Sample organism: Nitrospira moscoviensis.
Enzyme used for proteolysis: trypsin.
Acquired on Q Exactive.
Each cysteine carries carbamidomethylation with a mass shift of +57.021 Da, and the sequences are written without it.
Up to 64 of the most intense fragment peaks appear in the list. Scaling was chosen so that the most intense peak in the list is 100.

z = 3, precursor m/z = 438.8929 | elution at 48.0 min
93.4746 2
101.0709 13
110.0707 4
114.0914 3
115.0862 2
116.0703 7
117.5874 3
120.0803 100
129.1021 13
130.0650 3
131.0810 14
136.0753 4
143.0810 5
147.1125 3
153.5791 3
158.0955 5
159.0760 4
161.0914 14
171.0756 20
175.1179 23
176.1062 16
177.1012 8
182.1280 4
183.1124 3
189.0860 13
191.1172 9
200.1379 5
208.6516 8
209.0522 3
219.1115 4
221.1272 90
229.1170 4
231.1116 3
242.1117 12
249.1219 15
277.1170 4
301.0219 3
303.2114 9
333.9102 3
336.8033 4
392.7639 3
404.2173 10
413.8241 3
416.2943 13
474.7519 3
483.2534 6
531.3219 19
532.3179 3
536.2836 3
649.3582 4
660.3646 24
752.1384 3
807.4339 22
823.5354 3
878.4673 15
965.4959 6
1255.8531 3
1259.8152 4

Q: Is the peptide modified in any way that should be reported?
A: No.

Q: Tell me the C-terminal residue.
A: Arginine, i.e. R.

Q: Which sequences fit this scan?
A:
- TFTSAFEDIKR | 99%

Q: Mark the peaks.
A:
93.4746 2 ?
101.0709 13 ?
110.0707 4 ?
114.0914 3 ?
115.0862 2 ?
116.0703 7 ?
117.5874 3 ?
120.0803 100 imm(F)
129.1021 13 ?
130.0650 3 ?
131.0810 14 int SA-CO
136.0753 4 ?
143.0810 5 ?
147.1125 3 ?
153.5791 3 ?
158.0955 5 ?
159.0760 4 int SA
161.0914 14 int TS-CO
171.0756 20 int TS-H2O
175.1179 23 y1
176.1062 16 ?
177.1012 8 ?
182.1280 4 ?
183.1124 3 ?
189.0860 13 int TS
191.1172 9 int AF-CO
200.1379 5 y3-NH3 2+
208.6516 8 y3 2+
209.0522 3 ?
219.1115 4 int AF
221.1272 90 a2
229.1170 4 int DI
231.1116 3 b2-H2O
242.1117 12 ?
249.1219 15 b2
277.1170 4 int FE
301.0219 3 ?
303.2114 9 y2
333.9102 3 ?
336.8033 4 ?
392.7639 3 ?
404.2173 10 y6 2+
413.8241 3 ?
416.2943 13 y3
474.7519 3 ?
483.2534 6 y8 2+
531.3219 19 y4
532.3179 3 ?
536.2836 3 ?
649.3582 4 ?
660.3646 24 y5
752.1384 3 ?
807.4339 22 y6
823.5354 3 ?
878.4673 15 y7
965.4959 6 y8
1255.8531 3 ?
1259.8152 4 ?